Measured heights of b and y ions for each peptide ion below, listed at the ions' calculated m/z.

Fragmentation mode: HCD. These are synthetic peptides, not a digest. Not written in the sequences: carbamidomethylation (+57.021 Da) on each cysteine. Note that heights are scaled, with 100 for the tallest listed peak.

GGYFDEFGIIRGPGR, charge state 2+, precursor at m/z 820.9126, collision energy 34
```
175.119 (rel. 13) = y1
278.114 (rel. 18) = b3
329.193 (rel. 8) = y3
386.215 (rel. 30) = y4
413.256 (rel. 6) = y8^2+
425.182 (rel. 3) = b4
486.791 (rel. 37) = y9^2+
540.209 (rel. 3) = b5
542.316 (rel. 12) = y5
551.312 (rel. 100) = y10^2+
608.825 (rel. 6) = y11^2+
655.400 (rel. 2) = y6
669.251 (rel. 3) = b6
682.359 (rel. 8) = y12^2+
763.891 (rel. 5) = y13^2+
792.402 (rel. 3) = y14^2+
825.505 (rel. 6) = y8
873.341 (rel. 3) = b8
972.574 (rel. 4) = y9
986.425 (rel. 2) = b9
1101.616 (rel. 3) = y10
1216.643 (rel. 3) = y11
1255.611 (rel. 6) = b11
1312.632 (rel. 3) = b12
1466.706 (rel. 4) = b14
```

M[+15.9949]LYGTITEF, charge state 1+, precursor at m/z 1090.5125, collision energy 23
```
261.127 (rel. 13) = b2
396.177 (rel. 10) = y3
424.190 (rel. 30) = b3
481.212 (rel. 10) = b4
509.261 (rel. 5) = y4
582.259 (rel. 52) = b5
610.308 (rel. 6) = y5
667.330 (rel. 48) = y6
695.343 (rel. 100) = b6
796.391 (rel. 52) = b7
830.393 (rel. 49) = y7
925.434 (rel. 76) = b8
943.477 (rel. 3) = y8
```

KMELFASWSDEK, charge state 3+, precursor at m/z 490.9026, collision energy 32
```
147.113 (rel. 22) = y1
260.143 (rel. 7) = b2
276.155 (rel. 53) = y2
332.650 (rel. 3) = y5^2+
376.167 (rel. 3) = y6^2+
389.185 (rel. 12) = b3
391.182 (rel. 21) = y3
478.214 (rel. 100) = y4
502.269 (rel. 60) = b4
649.338 (rel. 50) = b5
664.294 (rel. 51) = y5
720.375 (rel. 24) = b6
751.326 (rel. 55) = y6
807.407 (rel. 9) = b7
822.363 (rel. 22) = y7
```

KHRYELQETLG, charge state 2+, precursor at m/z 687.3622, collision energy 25
```
189.123 (rel. 9) = y2
266.161 (rel. 2) = b2
290.171 (rel. 5) = y3
419.214 (rel. 3) = y4
422.262 (rel. 3) = b3
478.259 (rel. 11) = b7^2+
542.780 (rel. 36) = b8^2+
547.272 (rel. 3) = y5
593.304 (rel. 100) = b9^2+
623.315 (rel. 19) = y10^2+
649.846 (rel. 98) = b10^2+
660.356 (rel. 2) = y6
714.368 (rel. 6) = b5
827.452 (rel. 7) = b6
955.511 (rel. 9) = b7
1084.553 (rel. 9) = b8
1108.563 (rel. 5) = y9
1185.601 (rel. 2) = b9
1245.622 (rel. 4) = y10
```

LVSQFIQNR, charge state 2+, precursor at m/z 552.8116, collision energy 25
```
175.119 (rel. 3) = y1
213.160 (rel. 41) = b2
289.162 (rel. 5) = y2
300.192 (rel. 6) = b3
403.219 (rel. 1) = y6^2+
417.220 (rel. 16) = y3
428.250 (rel. 3) = b4
446.735 (rel. 24) = y7^2+
496.270 (rel. 4) = y8^2+
530.305 (rel. 22) = y4
575.319 (rel. 4) = b5
677.373 (rel. 37) = y5
688.403 (rel. 2) = b6
805.432 (rel. 12) = y6
892.464 (rel. 100) = y7
991.532 (rel. 5) = y8
```

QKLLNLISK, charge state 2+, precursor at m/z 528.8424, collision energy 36
```
147.113 (rel. 30) = y1
234.145 (rel. 100) = y2
257.161 (rel. 4) = b2
347.229 (rel. 32) = y3
370.245 (rel. 9) = b3
460.313 (rel. 15) = y4
464.813 (rel. 5) = y8^2+
483.329 (rel. 2) = b4
574.356 (rel. 33) = y5
687.440 (rel. 48) = y6
710.456 (rel. 2) = b6
800.524 (rel. 54) = y7
910.572 (rel. 2) = b8
928.619 (rel. 5) = y8
```